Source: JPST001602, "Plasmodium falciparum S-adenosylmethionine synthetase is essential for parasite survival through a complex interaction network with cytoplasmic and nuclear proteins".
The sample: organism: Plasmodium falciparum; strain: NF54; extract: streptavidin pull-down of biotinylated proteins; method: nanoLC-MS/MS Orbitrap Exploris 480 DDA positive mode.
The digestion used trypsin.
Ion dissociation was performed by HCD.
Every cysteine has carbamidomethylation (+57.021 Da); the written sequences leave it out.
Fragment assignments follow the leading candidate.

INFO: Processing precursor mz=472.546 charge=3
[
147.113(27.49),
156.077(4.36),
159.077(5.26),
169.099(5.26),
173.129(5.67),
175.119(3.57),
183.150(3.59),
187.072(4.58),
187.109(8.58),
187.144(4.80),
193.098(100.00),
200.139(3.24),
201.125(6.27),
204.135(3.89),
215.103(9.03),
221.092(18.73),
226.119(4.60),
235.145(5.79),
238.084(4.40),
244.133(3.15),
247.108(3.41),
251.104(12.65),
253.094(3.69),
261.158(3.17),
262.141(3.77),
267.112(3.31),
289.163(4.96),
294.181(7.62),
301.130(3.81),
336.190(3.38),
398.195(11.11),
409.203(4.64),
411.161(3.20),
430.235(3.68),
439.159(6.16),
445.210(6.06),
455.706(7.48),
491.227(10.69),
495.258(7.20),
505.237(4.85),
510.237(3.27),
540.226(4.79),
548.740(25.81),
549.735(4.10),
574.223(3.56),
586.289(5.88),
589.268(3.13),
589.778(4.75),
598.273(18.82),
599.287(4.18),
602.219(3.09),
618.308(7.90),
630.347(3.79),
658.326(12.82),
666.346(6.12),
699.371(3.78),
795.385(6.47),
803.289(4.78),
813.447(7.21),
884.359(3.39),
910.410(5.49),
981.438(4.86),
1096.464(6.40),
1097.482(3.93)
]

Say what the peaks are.
147.113 is y1; 159.077 is internal-DA-CO; 187.072 is internal-DA; 187.109 is internal-VD-CO; 193.098 is a2; 215.103 is internal-VD; 221.092 is b2; 251.104 is internal-YS; 253.094 is internal-DH; 294.181 is y2; 301.130 is internal-HY; 398.195 is y6++; 439.159 is internal-DADH; 455.706 is y7++; 491.227 is y8++; 495.258 is y4; 540.226 is y9-NH3++; 548.740 is y9++; 589.268 is y10-H2O++; 598.273 is y10++; 658.326 is y5; 795.385 is y6; 910.410 is y7; 981.438 is y8; 1096.464 is y9

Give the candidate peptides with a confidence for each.
GYVDADHYSNFK (confidence 99%)

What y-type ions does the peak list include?
y1, y2, y4, y5, y6, y7, y8, y9 and y10.

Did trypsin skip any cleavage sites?
The peptide contains none.

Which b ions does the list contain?
b2.